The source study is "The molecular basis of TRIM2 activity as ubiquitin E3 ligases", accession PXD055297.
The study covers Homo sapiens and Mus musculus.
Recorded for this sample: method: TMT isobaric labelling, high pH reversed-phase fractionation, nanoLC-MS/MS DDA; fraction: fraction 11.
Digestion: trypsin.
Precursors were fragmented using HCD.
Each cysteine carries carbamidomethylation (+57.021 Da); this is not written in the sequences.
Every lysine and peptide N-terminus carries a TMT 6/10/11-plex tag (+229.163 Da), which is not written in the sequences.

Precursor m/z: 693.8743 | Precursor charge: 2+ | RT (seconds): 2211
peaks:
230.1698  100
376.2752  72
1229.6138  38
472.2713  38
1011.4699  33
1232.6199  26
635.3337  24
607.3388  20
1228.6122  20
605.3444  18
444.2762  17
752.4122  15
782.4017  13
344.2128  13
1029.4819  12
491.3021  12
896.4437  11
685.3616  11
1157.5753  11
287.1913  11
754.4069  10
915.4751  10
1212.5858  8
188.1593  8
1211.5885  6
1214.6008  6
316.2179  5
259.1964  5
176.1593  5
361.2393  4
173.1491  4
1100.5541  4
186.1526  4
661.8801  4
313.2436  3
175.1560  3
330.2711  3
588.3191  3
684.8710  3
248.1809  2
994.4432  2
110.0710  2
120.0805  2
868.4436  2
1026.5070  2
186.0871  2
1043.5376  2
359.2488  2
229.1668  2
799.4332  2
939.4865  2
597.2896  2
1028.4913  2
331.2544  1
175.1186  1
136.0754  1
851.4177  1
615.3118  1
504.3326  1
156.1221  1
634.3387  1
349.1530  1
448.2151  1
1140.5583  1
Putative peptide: GGQYFNDK - almost certain, 99%
Modified residues: only the fixed ones | Formula: C57[13C]8H97N13[15N]2O18 | Calculated monoisotopic mass: 1385.7345 Da | Precursor error: -0.3 ppm | Matched intensity: 71% | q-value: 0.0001
Fragment ions: immonium F 120.0805; immonium Y 136.0754; int(GQ) 186.0871; whole tag 230.1698; a1 259.1964; b1 287.1913; a2 316.2179; b2 344.2128; y1-NH3 359.2488; y1 376.2752; a3 444.2762; b3 472.2713; y2 491.3021; y3-NH3 588.3191; y3 605.3444; a4 607.3388; b4 635.3337; precursor-H2O^2 684.8710; precursor-NH3^2 685.3616; y4 752.4122; a5 754.4069; b5 782.4017; a6 868.4436; b6 896.4437; y5 915.4751; b7-NH3 994.4432; b7 1011.4699; y6-NH3 1026.5070; y6 1043.5376; y7 1100.5541